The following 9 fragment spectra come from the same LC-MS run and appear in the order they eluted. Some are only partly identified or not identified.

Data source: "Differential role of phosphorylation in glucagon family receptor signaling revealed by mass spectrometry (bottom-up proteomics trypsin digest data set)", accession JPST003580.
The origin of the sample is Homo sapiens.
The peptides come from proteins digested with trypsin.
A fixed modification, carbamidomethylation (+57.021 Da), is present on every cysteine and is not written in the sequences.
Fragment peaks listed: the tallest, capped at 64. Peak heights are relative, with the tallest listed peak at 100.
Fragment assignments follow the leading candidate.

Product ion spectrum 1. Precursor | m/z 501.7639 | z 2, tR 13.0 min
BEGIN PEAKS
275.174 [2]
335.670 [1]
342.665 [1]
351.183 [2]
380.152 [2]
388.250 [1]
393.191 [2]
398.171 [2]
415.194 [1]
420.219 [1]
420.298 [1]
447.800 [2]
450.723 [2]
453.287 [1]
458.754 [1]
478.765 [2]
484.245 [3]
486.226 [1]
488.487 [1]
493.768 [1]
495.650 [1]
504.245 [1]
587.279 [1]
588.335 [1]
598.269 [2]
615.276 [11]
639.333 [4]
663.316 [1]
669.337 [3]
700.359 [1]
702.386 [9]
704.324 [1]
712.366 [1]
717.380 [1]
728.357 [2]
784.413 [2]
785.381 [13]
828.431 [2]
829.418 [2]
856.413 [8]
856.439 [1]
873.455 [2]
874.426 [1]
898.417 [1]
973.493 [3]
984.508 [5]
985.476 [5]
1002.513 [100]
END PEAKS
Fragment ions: 275.174 [y3 +GAK]; 388.250 [y4 +L]; 588.335 [y6 +AE]; 717.380 [y7 +E]; 415.194 [b3 +ERE]; 486.226 [b4 +A]; 615.276 [b5 +E]; 728.357 [b6 +L]; 785.381 [b7 +G]; 393.191 [b7²⁺]; 856.413 [b8 +A]; 700.359 [y7-NH3]; 856.439 [y8-NH3]; 398.171 [b3-NH3]; 587.279 [a5]
Call: EREAELGAK (99%)
Error: -0.9 ppm
Neutral mass: 1001.513 Da
Order not shown by the fragments: E1-R2

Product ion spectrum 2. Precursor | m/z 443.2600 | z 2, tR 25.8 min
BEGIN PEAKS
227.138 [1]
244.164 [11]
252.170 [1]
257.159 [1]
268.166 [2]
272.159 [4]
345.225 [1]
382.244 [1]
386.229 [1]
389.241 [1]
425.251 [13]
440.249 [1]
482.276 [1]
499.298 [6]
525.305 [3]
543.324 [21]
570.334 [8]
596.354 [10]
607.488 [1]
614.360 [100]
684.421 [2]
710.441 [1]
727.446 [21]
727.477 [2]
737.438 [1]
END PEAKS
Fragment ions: nothing assigned
Call: no confident match
Neutral mass: 884.505 Da

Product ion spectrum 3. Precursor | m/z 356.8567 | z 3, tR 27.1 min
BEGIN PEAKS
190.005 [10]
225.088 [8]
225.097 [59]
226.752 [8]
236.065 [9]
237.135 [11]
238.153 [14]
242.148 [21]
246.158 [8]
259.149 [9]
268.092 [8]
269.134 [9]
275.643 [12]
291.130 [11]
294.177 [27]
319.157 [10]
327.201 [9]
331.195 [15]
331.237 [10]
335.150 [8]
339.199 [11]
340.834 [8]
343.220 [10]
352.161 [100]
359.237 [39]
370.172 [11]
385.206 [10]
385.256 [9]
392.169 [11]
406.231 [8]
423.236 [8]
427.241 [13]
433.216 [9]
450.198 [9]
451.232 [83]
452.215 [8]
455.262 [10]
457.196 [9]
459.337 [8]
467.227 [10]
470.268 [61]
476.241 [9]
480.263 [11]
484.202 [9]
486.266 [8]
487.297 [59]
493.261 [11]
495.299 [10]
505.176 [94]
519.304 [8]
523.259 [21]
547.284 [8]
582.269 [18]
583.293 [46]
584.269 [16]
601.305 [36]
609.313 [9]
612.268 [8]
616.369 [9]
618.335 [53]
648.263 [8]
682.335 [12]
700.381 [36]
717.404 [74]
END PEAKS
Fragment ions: 246.158 [y2 +AR]; 359.237 [y3 +L]; 487.297 [y4 +Q]; 618.335 [y5 +M]; 717.404 [y6 +V]; 352.161 [b3 +VDH]; 451.232 [b4 +V]; 582.269 [b5 +M]; 470.268 [y4-NH3]; 601.305 [y5-NH3]; 700.381 [y6-NH3]; 476.241 [y8-H2O²⁺]; 433.216 [b4-H2O]; 423.236 [a4]; 237.135 [internal HV]; 242.148 [internal QL]
Call: VDHVMQLAR (99%)
Error: -5.9 ppm
Neutral mass: 1067.548 Da
Order not shown by the fragments: V1-H3, A8-R9

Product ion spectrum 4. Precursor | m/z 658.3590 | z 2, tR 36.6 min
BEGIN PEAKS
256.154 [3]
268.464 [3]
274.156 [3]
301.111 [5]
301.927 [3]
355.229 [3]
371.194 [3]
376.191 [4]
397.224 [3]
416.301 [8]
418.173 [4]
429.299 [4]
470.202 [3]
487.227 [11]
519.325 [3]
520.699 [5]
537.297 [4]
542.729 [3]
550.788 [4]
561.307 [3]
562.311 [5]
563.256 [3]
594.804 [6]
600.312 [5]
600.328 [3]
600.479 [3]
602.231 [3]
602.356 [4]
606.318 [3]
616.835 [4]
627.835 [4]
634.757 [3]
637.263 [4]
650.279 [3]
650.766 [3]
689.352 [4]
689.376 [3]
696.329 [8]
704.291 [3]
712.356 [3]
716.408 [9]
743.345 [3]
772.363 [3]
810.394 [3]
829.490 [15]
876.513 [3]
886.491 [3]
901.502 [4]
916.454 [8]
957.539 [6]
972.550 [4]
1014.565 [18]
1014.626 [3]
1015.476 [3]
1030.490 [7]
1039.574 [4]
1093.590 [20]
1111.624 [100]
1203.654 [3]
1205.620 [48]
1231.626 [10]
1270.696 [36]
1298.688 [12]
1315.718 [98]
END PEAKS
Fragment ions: nothing assigned
Call: none found
Neutral mass: 1314.703 Da

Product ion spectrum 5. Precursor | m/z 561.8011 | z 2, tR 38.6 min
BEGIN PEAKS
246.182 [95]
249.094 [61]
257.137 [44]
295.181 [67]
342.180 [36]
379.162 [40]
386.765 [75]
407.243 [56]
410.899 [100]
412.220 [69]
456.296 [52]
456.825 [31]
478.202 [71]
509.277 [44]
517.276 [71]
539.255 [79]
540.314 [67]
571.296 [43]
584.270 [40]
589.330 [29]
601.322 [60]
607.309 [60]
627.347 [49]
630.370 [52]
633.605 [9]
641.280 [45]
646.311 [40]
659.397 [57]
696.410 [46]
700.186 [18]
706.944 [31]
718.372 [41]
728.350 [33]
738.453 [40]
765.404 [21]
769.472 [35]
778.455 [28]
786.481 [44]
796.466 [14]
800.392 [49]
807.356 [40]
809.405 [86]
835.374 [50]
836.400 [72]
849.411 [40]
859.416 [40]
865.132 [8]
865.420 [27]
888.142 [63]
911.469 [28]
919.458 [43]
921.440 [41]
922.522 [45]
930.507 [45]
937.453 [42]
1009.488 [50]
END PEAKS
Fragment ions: nothing assigned
Call: unassigned
Neutral mass: 1121.588 Da

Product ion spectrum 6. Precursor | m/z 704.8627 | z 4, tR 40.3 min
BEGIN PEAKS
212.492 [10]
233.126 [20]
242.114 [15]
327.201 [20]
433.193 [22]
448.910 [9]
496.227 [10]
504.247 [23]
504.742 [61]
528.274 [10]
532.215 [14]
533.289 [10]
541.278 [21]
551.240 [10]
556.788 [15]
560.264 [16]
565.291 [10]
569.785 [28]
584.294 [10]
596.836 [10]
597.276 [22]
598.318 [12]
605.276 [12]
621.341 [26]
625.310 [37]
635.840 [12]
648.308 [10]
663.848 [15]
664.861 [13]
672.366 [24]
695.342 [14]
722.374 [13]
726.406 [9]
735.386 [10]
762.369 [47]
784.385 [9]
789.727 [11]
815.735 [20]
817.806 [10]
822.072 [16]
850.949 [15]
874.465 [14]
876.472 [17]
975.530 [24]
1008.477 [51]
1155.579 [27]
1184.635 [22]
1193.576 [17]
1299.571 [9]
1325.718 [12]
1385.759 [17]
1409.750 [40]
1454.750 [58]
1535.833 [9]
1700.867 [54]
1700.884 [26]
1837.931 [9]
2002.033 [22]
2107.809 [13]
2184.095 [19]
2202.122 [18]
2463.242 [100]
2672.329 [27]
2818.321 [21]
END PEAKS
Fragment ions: 541.278 [y4]; 1008.477 [y8]; 504.742 [y8²⁺]; 1193.576 [y10 +GQ]; 597.276 [y10²⁺]; 1700.867 [y15]; 850.949 [y15²⁺]; 1837.931 [y16 +H]; 2202.122 [y20]; 2672.329 [y24]; 242.114 [b3 +GSP]; 1409.750 [b14]; 496.227 [y8-NH3²⁺]; 560.264 [y9-NH3²⁺]; 695.342 [y12-H2O²⁺]; 2184.095 [y20-H2O]; 605.276 [internal PQNQH]; 625.310 [internal PYGLGH]
Call: GSPIPYGLGHHPPVTIGQPQNQHQEK (90%)
Error: +2.2 ppm
Neutral mass: 2815.422 Da
Order not shown by the fragments: G1-S2, I4-Y6, G7-H10, P12-V14, T15-I16, G17-Q18, P19-Q22, H23-K26

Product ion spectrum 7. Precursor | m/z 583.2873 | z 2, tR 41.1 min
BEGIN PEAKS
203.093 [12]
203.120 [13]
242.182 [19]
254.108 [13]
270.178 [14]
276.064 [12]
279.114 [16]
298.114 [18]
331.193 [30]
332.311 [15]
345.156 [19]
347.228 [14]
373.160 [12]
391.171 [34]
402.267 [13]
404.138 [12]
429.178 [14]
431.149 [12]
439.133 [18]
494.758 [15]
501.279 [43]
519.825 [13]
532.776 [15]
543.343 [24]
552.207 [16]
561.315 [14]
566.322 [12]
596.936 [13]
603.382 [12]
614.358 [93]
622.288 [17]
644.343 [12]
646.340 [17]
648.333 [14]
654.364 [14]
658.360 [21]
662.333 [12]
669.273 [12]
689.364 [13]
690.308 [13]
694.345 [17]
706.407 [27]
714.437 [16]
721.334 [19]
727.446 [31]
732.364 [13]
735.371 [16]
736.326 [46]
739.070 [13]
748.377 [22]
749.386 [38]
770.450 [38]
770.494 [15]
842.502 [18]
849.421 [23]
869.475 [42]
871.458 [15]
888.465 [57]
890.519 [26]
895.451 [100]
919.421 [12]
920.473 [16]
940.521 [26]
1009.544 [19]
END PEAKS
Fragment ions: 501.279 [y5]; 614.358 [y6 +L]; 727.446 [y7 +L]; 890.519 [y8 +Y]; 276.064 [b2 +DC]; 439.133 [b3 +Y]; 552.207 [b4 +L]
Call: DCYLLSPAAR (90%)
Error: +0.3 ppm
Neutral mass: 1164.560 Da
Order not shown by the fragments: D1-C2, S6-R10

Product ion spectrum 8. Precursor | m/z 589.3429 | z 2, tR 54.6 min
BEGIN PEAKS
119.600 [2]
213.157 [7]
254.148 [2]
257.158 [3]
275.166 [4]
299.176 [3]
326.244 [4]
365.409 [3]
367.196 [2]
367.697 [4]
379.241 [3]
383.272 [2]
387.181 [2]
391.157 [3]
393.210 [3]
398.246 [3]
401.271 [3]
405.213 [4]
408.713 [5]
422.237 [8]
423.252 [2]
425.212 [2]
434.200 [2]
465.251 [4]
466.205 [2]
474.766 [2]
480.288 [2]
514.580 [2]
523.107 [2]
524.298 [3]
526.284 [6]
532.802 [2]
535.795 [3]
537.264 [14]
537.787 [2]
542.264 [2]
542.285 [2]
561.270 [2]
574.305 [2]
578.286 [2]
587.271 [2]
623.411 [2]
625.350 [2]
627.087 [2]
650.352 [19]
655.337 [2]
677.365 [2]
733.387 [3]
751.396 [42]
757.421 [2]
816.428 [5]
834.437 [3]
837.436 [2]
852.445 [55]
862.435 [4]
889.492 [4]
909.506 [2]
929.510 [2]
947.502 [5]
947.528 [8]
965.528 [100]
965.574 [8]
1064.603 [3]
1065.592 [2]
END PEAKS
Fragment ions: 275.166 [y2 +QK]; 422.237 [y3 +F]; 537.264 [y4 +D]; 650.352 [y5 +L]; 751.396 [y6 +T]; 852.445 [y7 +T]; 965.528 [y8 +L]; 1064.603 [y9 +V]; 532.802 [y9²⁺]; 213.157 [b2 +LV]; 326.244 [b3 +L]; 257.158 [y2-H2O]; 405.213 [y3-NH3]; 733.387 [y6-H2O]; 367.196 [y6-H2O²⁺]; 834.437 [y7-H2O]; 947.528 [y8-H2O]; 524.298 [y9-NH3²⁺]; 623.411 [b6-H2O]; 391.157 [internal DFQ]
Call: LVLTTLDFQK (99%)
Error: -3.5 ppm
Neutral mass: 1176.671 Da
Order not shown by the fragments: Q9-K10

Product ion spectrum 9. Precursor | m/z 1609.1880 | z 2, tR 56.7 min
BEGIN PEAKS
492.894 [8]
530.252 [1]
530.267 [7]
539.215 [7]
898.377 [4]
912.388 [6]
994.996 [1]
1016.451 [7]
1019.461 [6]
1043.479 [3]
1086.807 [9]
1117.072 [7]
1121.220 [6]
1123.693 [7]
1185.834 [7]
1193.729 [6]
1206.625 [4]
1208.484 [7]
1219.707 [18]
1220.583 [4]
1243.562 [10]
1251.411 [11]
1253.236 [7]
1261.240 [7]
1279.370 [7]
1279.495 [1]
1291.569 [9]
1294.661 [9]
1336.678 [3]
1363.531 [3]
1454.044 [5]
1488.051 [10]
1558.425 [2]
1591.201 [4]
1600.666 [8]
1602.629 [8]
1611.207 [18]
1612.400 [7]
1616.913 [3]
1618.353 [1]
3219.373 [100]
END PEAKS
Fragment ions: nothing assigned
Call: no peptide assigned
Neutral mass: 3216.361 Da